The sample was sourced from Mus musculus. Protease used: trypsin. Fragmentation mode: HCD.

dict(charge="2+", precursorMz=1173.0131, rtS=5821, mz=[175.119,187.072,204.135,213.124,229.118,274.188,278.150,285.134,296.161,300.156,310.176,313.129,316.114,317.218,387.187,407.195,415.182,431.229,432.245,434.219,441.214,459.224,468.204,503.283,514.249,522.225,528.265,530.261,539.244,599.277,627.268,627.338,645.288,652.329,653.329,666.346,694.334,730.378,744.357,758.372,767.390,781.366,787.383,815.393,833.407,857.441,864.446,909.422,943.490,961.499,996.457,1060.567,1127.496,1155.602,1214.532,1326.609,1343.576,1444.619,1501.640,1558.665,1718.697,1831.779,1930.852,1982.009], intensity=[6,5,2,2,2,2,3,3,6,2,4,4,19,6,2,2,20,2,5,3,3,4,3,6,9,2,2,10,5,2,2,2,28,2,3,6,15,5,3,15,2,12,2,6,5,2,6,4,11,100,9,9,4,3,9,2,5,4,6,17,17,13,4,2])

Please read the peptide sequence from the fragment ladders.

Precursor record: m/z 1173.0131 | charge 2+ | neutral mass 2344.012 Da.

In the y series, reading runs from the C-terminus and begins at water plus a proton (19.018):
y1 175.119: +156.101 = R
y2 274.188: +99.069 = V
y3 434.219: +160.031 = C(+57.02)
y5 694.334: +260.115 = perhaps L/I + M(+15.99), or P + Y (order unknown)
y6 781.366: +87.032 = S
y7 909.422: +128.056 = Q
y8 996.457: +87.035 = S
y9 1127.496: +131.039 = M
y10 1214.532: +87.036 = S
y11 1343.576: +129.044 = E
y12 1444.619: +101.043 = T
y13 1501.640: +57.021 = G
y14 1558.665: +57.025 = G
y15 1718.697: +160.032 = C(+57.02)
y16 1831.779: +113.082 = L/I
y17 1930.852: +99.073 = V
Remaining mass between the last y ion and MH+: 414.17 = a stretch of undetermined residues

b series, read from the N-terminus, starting from a proton (1.007):
b? 187.072: +186.065 = perhaps W, or A + D, or E + G (order unknown)
b? 316.114: +129.042 = E
b? 415.182: +99.068 = V
b? 514.249: +99.067 = V
b? 627.338: +113.089 = L/I

These singly charged ions give only part of the sequence: (186.065 Da)EVVLC(+57.02)GGTESMSQS(260.115 Da)C(+57.02)VR. Read L as L or I.

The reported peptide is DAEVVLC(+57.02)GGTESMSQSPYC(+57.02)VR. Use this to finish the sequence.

186.065: DA, 186.064 by calculation
260.115: PY, 260.116 by calculation
Peptide mass: 2344.013 Da (calculated).

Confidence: near certain
Fragment assignments: 175.119 y1, 187.072 b2, 274.188 y2, 300.156 int. AEV, 316.114 b3, 387.187 a4, 415.182 b4, 434.219 y3, 514.249 b5, 627.338 b6, 694.334 y5, 781.366 y6, 909.422 y7, 996.457 y8, 1127.496 y9, 1214.532 y10, 1343.576 y11, 1444.619 y12, 1501.640 y13, 1558.665 y14, 1718.697 y15, 1831.779 y16, 1930.852 y17